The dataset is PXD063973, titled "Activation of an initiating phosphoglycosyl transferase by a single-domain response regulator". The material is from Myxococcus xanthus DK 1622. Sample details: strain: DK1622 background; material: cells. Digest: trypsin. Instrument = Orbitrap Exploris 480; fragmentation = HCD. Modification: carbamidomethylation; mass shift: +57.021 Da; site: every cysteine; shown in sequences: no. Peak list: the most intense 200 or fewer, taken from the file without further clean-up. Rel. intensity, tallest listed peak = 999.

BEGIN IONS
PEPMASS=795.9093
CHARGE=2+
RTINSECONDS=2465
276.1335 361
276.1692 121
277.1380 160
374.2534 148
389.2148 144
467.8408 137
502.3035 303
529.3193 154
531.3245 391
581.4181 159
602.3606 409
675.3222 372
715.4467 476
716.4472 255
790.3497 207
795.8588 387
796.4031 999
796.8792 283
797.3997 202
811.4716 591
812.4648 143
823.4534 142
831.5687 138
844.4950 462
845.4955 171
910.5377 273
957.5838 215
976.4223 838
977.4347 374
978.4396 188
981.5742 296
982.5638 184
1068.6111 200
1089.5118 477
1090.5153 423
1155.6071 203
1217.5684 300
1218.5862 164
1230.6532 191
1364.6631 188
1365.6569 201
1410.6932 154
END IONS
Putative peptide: ILFQIWDWAADGR
Confidence: 99%
Chemical formula: C76H107N19O19
Error: +3.1 ppm
Intensity explained: 26%
Bond coverage: 5 of 12
Organism: Myxococcus xanthus
Neutral mass: 1589.804 Da
Order taken from the database: I1-F3, W8-R13
Peak annotations: y6 675.3222 | y7 790.3497 | y8 976.4223 | y9 1089.5118 | y10 1217.5684 | b4 502.3035 | b9-H2O 1155.6071 | y9 isotope 1090.5153
Likely also present: RVLIVDDVASSGDTLELATALAR, charge 3, m/z 795.77; its peaks: y5 531.3245 | b5 581.4181 | y6 602.3606 | y7 715.4467 | b7 811.4716 | y8 844.4950 | b8 910.5377 | b9 981.5742 | b10 1068.6111